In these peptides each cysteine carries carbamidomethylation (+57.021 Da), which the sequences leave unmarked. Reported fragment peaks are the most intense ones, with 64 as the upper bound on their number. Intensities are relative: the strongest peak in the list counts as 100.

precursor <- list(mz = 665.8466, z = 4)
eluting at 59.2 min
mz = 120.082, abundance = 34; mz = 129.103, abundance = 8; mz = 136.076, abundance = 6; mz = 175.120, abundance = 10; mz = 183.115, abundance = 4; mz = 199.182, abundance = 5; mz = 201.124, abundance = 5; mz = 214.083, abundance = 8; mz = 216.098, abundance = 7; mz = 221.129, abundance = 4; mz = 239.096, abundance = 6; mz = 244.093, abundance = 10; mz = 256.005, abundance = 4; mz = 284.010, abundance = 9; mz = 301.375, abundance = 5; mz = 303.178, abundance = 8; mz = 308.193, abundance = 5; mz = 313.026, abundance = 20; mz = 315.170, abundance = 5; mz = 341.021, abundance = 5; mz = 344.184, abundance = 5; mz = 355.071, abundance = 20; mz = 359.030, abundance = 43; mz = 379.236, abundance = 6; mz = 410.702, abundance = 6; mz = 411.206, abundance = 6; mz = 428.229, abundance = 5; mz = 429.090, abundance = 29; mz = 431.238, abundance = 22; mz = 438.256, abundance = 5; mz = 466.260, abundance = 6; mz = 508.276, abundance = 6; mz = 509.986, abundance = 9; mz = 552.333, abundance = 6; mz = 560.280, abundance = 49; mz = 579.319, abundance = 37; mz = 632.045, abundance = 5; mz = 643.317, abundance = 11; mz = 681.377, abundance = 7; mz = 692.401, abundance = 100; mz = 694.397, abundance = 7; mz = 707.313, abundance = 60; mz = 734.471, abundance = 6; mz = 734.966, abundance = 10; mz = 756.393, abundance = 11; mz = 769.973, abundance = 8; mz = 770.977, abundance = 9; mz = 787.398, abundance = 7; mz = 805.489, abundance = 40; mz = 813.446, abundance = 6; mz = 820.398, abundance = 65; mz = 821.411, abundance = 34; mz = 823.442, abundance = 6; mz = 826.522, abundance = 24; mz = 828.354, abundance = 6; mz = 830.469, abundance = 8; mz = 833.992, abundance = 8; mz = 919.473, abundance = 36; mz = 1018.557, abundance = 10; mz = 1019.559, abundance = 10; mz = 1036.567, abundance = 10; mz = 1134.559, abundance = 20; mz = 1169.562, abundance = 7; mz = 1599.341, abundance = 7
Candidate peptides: {"PPLAEALLSGSLETFSQVLM(+15.99)EQQR": "secure, 99%"}
Modified residues: oxidation on M20
Formula: C116H190N30O39S
Calculated mass: 2659.3527 Da
Precursor error: +1.7 ppm
Share of listed intensity explained: 59%
Bonds covered: 15 of 23
Protein: Protein DDI1 homolog 1 (DDI1, Q8WTU0)
Position in protein: 165-188
Taxon: Homo sapiens
Precursor neutral mass: 2659.357 Da
Order taken from the database: P1-L3, S9-S11, L12-F15, S16-Q17
Identified fragments:
F immonium	120.08
y1	175.12
internal-LS-H2O	183.12
internal-LS	201.12
internal-SQ	216.10
y2	303.18
b3	308.19
internal-LET	344.18
b4	379.24
y6(2+)	410.70
y6(2+) M+1	411.21
y3	431.24
b5	508.28
y4	560.28
b6	579.32
y5-CH4SO	643.32
b7	692.40
y5	707.31
b8	805.49
y6	820.40
y7	919.47
b11-H2O	1018.56
b11-H2O M+1	1019.56
b11	1036.57
y9	1134.56

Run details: This sample is of Homo sapiens origin. Fragmentation = HCD.